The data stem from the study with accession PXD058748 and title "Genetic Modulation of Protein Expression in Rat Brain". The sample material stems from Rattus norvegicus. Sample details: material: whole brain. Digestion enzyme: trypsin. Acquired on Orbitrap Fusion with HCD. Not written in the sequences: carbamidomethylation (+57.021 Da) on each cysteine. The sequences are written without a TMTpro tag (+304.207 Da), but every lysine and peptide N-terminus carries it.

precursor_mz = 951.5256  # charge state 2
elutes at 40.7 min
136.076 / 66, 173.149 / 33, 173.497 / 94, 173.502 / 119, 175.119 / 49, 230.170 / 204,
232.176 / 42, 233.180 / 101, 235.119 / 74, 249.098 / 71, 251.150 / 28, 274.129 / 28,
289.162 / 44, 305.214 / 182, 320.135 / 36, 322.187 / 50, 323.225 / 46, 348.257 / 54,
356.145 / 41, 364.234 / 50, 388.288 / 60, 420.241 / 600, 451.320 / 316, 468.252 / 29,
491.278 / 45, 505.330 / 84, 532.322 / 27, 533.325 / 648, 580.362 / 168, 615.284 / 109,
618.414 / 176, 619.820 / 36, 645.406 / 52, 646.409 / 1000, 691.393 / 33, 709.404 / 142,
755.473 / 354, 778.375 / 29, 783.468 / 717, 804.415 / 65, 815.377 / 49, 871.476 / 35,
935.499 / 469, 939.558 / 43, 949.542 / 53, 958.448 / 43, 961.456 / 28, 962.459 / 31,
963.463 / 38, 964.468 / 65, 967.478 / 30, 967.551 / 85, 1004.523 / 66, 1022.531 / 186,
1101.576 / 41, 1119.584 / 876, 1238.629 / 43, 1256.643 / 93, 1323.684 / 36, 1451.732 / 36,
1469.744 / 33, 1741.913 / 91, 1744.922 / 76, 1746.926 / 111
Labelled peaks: 451.32 = y1 +K; 580.36 = y2 +E; 709.40 = y3 +E; 935.50 = y5 +PE; 468.25 = y5^2; 1022.53 = y6 +S; 1119.58 = y7 +P; 1256.64 = y8 +H; 420.24 = b1 +D; 533.33 = b2 +L; 646.41 = b3 +L; 783.47 = b4 +H; 967.55 = b6 +PS; 1451.73 = b10; 691.39 = y3-H2O; 1004.52 = y6-H2O; 1101.58 = y7-H2O; 1238.63 = y8-H2O; 619.82 = y8-H2O^2; 949.54 = b6-H2O; 505.33 = a2; 618.41 = a3; 755.47 = a4; 939.56 = a6; 235.12 = int. HP; 251.15 = int. LH; 356.15 = int. PEE; 364.23 = int. LLH; 305.21 = intact tag
Sequence: DLLHPSPEEEK, probability 99%
Molecular formula: C72[13C]14H138N16[15N]4O27; Calculated mass: 1901.0391 Da; Precursor mass error: -1.3 ppm; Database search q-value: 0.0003; Observed mass: 1901.037 Da; Residues whose order the peaks leave open: P7-E8